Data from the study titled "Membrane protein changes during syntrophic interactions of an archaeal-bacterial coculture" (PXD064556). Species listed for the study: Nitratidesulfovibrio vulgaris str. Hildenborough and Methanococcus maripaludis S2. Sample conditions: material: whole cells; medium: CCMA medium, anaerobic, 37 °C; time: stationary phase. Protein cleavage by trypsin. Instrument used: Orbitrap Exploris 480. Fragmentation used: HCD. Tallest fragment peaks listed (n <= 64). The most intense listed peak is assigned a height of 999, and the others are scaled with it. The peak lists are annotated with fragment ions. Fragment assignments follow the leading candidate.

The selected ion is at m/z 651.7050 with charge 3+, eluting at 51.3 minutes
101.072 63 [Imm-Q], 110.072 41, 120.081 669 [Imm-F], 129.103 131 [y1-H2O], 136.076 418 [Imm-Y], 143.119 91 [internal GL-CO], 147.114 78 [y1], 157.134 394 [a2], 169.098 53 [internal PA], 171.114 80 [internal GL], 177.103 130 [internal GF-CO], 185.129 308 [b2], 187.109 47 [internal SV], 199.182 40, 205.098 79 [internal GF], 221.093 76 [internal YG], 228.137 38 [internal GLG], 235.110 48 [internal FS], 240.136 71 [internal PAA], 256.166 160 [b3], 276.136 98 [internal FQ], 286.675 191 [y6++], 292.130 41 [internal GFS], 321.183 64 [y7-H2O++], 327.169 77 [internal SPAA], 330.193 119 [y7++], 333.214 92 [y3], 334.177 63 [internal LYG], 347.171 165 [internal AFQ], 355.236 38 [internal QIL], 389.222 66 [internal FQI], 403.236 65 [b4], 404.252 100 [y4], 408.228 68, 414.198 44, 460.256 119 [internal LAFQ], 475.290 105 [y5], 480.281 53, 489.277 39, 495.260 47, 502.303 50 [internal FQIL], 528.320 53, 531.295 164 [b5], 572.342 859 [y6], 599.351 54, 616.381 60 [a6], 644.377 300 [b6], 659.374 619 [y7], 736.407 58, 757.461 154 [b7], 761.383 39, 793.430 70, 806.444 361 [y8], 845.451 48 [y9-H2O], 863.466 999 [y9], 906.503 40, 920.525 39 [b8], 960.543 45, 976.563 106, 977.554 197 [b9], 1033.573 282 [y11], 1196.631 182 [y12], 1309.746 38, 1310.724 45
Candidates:
* ALAFQILYGLGFSPAASVK [99%]
Mods: none
Calculated mass: 1952.0771 Da
Error: +8.2 ppm
Intensity explained: 91%
Bond coverage: 16 of 18
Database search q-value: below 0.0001
Residues whose order the peaks leave open: A1-L2, S17-V18